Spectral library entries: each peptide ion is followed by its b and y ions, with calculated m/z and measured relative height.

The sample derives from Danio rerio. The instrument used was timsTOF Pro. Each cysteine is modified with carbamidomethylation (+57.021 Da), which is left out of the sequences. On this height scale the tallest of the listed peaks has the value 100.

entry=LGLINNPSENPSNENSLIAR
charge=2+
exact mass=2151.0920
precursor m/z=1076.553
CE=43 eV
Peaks
[246.156, 71] = y2;
[284.197, 40] = b3;
[359.240, 55] = y3;
[397.281, 35] = b4;
[472.324, 72] = y4;
[511.324, 65] = b5;
[559.356, 91] = y5;
[625.367, 82] = b6;
[673.399, 100] = y6;
[722.420, 55] = b7;
[802.442, 45] = y7;
[809.452, 62] = b8;
[916.485, 54] = y8;
[938.494, 14] = b9;
[1003.517, 72] = y9;
[1052.537, 42] = b10;
[1100.569, 69] = y10;
[1214.612, 14] = y11;
[1430.687, 78] = y13;
[1527.740, 15] = y14;
[1641.783, 15] = y15

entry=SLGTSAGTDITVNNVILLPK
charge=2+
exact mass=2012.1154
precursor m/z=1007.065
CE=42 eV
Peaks
[244.166, 50] = y2;
[357.250, 48] = y3;
[359.193, 100] = b4;
[517.262, 26] = b6;
[574.283, 24] = b7;
[583.418, 95] = y5;
[790.358, 48] = b9;
[903.442, 24] = b10;
[910.572, 57] = y8;
[1009.640, 50] = y9;
[1110.688, 71] = y10;
[1430.712, 36] = b15

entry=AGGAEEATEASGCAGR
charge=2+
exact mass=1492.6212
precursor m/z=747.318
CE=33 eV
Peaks
[303.178, 44] = y3;
[386.167, 24] = b5;
[515.210, 90] = b6;
[520.230, 86] = y5;
[586.247, 76] = b7;
[607.262, 64] = y6;
[678.299, 69] = y7;
[687.294, 15] = b8;
[807.341, 61] = y8;
[887.374, 15] = b10;
[908.389, 100] = y9;
[979.426, 19] = y10;
[1108.469, 17] = y11

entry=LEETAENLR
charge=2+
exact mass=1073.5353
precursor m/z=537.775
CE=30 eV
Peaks
[243.134, 29] = b2;
[288.203, 12] = y2;
[372.177, 12] = b3;
[402.246, 18] = y3;
[473.224, 3] = b4;
[531.289, 56] = y4;
[602.326, 30] = y5;
[673.304, 3] = b6;
[703.373, 78] = y6;
[832.416, 100] = y7;
[961.458, 8] = y8

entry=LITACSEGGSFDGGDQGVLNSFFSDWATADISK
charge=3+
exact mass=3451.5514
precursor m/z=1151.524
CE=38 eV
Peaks
[234.145, 64] = y2;
[347.229, 98] = y3;
[462.256, 43] = y4;
[533.293, 68] = y5;
[634.341, 91] = y6;
[705.378, 55] = y7;
[737.846, 61] = y13++;
[775.365, 57] = b7;
[794.868, 100] = y14++;
[851.410, 45] = y15++;
[891.457, 61] = y8;
[900.944, 68] = y16++;
[929.455, 21] = y17++;
[1006.484, 54] = y9;
[1240.584, 16] = y11;
[1339.604, 45] = y26++

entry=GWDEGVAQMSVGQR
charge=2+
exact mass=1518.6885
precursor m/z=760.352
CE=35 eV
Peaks
[244.108, 25] = b2;
[303.178, 9] = y2;
[359.135, 28] = b3;
[360.199, 69] = y3;
[459.267, 30] = y4;
[488.178, 35] = b4;
[545.199, 30] = b5;
[546.299, 50] = y5;
[644.267, 18] = b6;
[677.340, 65] = y6;
[715.305, 15] = b7;
[805.398, 47] = y7;
[843.363, 16] = b8;
[876.436, 100] = y8;
[974.404, 4] = b9;
[975.504, 15] = y9;
[1032.526, 28] = y10;
[1161.568, 8] = y11;
[1276.595, 4] = y12

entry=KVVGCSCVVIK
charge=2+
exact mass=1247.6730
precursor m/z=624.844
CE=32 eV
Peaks
[260.197, 22] = y2;
[327.239, 28] = b3;
[359.265, 37] = y3;
[458.334, 30] = y4;
[544.291, 22] = b5;
[618.364, 57] = y5;
[631.323, 34] = b6;
[705.396, 19] = y6;
[791.354, 32] = b7;
[865.427, 32] = y7;
[890.422, 86] = b8;
[922.448, 100] = y8;
[989.491, 98] = b9;
[1021.517, 59] = y9;
[1102.575, 37] = b10;
[1120.585, 8] = y10

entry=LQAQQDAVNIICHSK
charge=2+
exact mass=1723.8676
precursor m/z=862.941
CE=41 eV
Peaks
[234.145, 37] = y2;
[242.150, 20] = b2;
[313.187, 59] = b3;
[371.204, 15] = y3;
[441.246, 45] = b4;
[531.234, 100] = y4;
[569.304, 79] = b5;
[644.318, 38] = y5;
[684.331, 17] = b6;
[755.368, 34] = b7;
[757.403, 35] = y6;
[854.437, 43] = b8;
[871.445, 43] = y7;
[968.480, 15] = b9;
[970.514, 29] = y8;
[1041.551, 19] = y9;
[1081.564, 7] = b10;
[1156.578, 27] = y10;
[1194.648, 13] = b11;
[1284.636, 7] = y11;
[1483.732, 38] = y13

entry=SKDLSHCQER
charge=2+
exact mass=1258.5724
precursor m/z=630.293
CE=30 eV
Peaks
[175.119, 9] = y1;
[304.162, 23] = y2;
[331.161, 100] = b3;
[432.220, 5] = y3;
[444.245, 34] = b4;
[531.277, 34] = b5;
[592.251, 44] = y4;
[668.336, 16] = b6;
[729.310, 22] = y5;
[816.342, 60] = y6;
[828.367, 5] = b7;
[929.426, 40] = y7;
[956.425, 6] = b8;
[1044.453, 14] = y8;
[1085.468, 11] = b9

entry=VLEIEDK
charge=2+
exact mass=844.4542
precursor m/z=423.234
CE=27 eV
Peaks
[213.160, 7] = b2;
[262.140, 26] = y2;
[342.202, 19] = b3;
[391.182, 65] = y3;
[504.266, 95] = y4;
[584.329, 5] = b5;
[633.309, 100] = y5;
[746.393, 80] = y6

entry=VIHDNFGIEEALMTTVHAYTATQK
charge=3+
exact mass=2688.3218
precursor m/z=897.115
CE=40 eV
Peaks
[275.171, 26] = y2;
[350.219, 61] = b3;
[376.219, 31] = y3;
[447.256, 19] = y4;
[460.235, 94] = y8++;
[465.246, 48] = b4;
[509.769, 75] = y9++;
[513.256, 49] = b9++;
[548.304, 36] = y5;
[560.293, 55] = y10++;
[577.777, 100] = b10++;
[579.289, 10] = b5;
[610.817, 53] = y11++;
[613.296, 31] = b11++;
[669.838, 35] = b12++;
[676.337, 49] = y12++;
[711.367, 38] = y6;
[726.357, 35] = b6;
[732.879, 18] = y13++;
[768.398, 10] = y14++;
[782.404, 19] = y7;
[783.378, 49] = b7;
[832.919, 20] = y15++;
[896.462, 9] = b8;
[897.441, 54] = y16++;
[919.463, 9] = y8;
[953.983, 21] = y17++;
[954.470, 61] = b17++;
[982.493, 53] = y18++;
[1018.532, 9] = y9;
[1025.505, 10] = b9;
[1056.027, 21] = y19++;
[1071.520, 13] = b19++;
[1113.049, 22] = y20++;
[1119.579, 18] = y10;
[1154.548, 33] = b10;
[1157.562, 10] = b21++;
[1170.562, 49] = y21++;
[1208.086, 11] = b22++;
[1220.627, 28] = y11;
[1239.092, 10] = y22++;
[1338.669, 22] = b12

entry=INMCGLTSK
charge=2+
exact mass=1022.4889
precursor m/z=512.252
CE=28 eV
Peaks
[228.134, 27] = b2;
[234.145, 14] = y2;
[335.193, 17] = y3;
[359.175, 17] = b3;
[448.277, 33] = y4;
[505.298, 100] = y5;
[519.205, 3] = b4;
[576.227, 25] = b5;
[665.329, 88] = y6;
[689.311, 3] = b6;
[790.359, 4] = b7;
[796.369, 85] = y7;
[877.391, 8] = b8;
[910.412, 64] = y8